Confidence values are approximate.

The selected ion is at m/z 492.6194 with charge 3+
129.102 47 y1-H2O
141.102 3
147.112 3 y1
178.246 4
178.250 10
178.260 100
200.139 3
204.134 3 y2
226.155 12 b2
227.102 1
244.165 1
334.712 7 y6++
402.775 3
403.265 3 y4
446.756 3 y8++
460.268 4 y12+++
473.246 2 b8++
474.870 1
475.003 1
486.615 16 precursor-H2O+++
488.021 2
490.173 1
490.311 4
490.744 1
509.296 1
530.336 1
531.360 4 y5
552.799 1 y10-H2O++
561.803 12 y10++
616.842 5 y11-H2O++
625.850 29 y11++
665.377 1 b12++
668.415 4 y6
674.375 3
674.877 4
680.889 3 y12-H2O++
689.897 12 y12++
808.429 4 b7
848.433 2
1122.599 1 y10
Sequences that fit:
* PKKTESHHKAKGK (0.99)
Mods: none
Precursor error: -0.3 ppm
Matched intensity: 54%
Bond coverage: 9 of 12
Neutral mass: 1474.836 Da
Stretches of unproven order: T4-E5, S6-H7, A10-K11

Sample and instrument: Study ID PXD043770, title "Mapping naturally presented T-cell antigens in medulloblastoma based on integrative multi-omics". The sample under study is from Homo sapiens. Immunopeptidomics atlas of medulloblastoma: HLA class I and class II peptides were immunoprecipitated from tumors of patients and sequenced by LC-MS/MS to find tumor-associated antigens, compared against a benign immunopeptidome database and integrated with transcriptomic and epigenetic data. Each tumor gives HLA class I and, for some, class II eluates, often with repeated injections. Sample conditions: material: brain tumor tissue; clinical group: medulloblastoma; extract: HLA class II immunoprecipitation (Tü39 and L243). Take into account that no protease digestion was applied to these peptides. How were the spectra acquired? On Orbitrap Fusion Lumos, using HCD.